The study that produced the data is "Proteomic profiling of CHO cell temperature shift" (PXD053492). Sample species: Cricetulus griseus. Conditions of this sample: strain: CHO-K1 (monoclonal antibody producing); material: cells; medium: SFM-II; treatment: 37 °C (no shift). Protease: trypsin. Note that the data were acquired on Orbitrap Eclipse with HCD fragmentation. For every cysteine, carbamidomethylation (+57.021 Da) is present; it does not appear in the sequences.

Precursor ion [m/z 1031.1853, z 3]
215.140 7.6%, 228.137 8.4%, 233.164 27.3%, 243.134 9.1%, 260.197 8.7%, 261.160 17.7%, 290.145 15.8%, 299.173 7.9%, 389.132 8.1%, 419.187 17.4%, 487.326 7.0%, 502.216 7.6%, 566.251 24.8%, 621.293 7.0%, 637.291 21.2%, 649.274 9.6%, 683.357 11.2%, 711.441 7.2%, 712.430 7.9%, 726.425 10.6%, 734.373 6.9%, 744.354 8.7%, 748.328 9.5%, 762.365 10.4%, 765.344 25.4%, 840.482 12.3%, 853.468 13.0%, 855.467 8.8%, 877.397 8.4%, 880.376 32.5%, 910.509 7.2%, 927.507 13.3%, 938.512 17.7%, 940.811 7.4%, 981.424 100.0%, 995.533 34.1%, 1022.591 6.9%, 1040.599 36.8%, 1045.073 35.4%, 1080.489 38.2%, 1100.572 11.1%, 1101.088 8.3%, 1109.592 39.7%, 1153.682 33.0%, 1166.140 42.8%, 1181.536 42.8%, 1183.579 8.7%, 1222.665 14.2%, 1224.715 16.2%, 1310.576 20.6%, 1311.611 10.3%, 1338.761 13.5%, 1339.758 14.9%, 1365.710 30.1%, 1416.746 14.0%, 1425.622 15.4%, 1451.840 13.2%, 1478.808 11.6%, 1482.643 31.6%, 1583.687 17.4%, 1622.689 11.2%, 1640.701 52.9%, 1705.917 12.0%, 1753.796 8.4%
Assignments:
| m/z | ion |
|---|---|
| 290.145 | y2 +DR |
| 419.187 | y3 +E |
| 566.251 | y4 +F |
| 637.291 | y5 +A |
| 765.344 | y6 +Q |
| 880.376 | y7 +D |
| 981.424 | y8 +T |
| 1080.489 | y9 +V |
| 1181.536 | y10 +T |
| 1310.576 | y11 +E |
| 1425.622 | y12 +D |
| 1482.643 | y13 +G |
| 1583.687 | y14 +T |
| 1640.701 | y15 +G |
| 1753.796 | y16 +L |
| 877.397 | y16(2+) |
| 711.441 | b6 |
| 840.482 | b7 +E |
| 927.507 | b8 +S |
| 1040.599 | b9 +L |
| 1153.682 | b10 +I |
| 1224.715 | b11 +A |
| 1338.761 | b12 +N |
| 1451.840 | b13 +L |
| 726.425 | b13(2+) |
| 748.328 | y6-NH3 |
| 1622.689 | y15-H2O |
| 1022.591 | b9-H2O |
| 215.140 | int EL-CO |
| 243.134 | int EL |
| 299.173 | int IAN |
| 1339.758 | b12+i |
Ranking:
1) VKLQELESLIANLGTGDETVTDQAFEDR, probability 99%
Error: -0.5 ppm
Explained intensity: 60%
Measured neutral mass: 3090.534 Da